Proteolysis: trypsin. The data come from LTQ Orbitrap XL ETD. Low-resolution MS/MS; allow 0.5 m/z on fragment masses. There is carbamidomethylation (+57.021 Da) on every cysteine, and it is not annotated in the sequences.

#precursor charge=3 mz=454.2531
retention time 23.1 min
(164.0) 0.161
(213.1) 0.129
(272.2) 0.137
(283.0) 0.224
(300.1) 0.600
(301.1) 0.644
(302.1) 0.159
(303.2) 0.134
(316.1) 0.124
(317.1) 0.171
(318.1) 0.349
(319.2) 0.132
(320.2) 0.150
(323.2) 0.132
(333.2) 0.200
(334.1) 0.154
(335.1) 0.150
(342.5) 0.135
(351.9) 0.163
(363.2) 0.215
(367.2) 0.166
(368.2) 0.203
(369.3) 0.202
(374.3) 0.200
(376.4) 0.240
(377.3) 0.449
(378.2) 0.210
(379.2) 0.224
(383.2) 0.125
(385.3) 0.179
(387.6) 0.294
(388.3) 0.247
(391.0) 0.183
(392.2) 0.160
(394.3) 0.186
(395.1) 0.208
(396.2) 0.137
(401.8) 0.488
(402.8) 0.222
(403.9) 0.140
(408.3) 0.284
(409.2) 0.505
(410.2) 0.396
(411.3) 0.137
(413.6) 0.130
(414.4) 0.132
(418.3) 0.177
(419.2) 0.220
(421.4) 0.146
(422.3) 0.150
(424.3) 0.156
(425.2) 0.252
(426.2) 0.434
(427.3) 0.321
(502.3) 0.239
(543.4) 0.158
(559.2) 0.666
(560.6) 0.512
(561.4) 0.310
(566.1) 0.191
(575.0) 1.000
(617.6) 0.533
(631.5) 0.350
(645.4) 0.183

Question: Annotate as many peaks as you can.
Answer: y3 = 374.3, y4 = 502.3, y5 = 559.2, y11²⁺ = 575.0, y12²⁺ = 631.5, b2 = 213.1, b8²⁺ = 401.8

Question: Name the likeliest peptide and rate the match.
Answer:
  VLGHQPGIGQQAR (prob. 0.95)

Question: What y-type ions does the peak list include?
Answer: y3, y4, y5, y11 and y12.